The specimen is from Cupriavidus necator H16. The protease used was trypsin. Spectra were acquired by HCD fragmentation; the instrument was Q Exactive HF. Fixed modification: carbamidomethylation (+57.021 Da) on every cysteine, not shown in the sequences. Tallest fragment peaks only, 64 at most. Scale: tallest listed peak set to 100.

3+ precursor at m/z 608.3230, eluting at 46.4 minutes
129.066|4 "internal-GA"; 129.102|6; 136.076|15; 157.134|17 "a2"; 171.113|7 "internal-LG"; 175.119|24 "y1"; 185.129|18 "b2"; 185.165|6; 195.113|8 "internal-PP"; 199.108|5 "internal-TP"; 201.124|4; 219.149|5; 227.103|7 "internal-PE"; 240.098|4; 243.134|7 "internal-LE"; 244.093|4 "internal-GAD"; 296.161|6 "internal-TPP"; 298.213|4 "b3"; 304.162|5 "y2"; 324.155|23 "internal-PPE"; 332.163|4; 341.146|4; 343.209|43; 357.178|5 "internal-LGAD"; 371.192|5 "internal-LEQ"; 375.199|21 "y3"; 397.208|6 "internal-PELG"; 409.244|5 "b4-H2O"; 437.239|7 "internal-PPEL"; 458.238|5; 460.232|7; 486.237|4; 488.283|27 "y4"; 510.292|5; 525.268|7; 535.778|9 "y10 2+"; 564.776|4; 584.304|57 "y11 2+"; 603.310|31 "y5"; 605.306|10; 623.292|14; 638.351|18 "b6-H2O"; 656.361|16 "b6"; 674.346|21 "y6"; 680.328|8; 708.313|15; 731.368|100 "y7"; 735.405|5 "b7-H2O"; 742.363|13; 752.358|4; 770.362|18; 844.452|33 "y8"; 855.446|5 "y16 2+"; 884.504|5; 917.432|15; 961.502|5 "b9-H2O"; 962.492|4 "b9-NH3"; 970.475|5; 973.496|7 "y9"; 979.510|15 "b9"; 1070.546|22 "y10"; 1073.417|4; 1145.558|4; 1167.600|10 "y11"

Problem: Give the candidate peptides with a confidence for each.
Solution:
1. IALEQTPPELGADIAER (confidence 0.99)

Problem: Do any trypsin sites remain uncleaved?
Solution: Zero.

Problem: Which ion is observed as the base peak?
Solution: m/z 731.368: y7, the last 7 residues (GADIAER), charge 1+.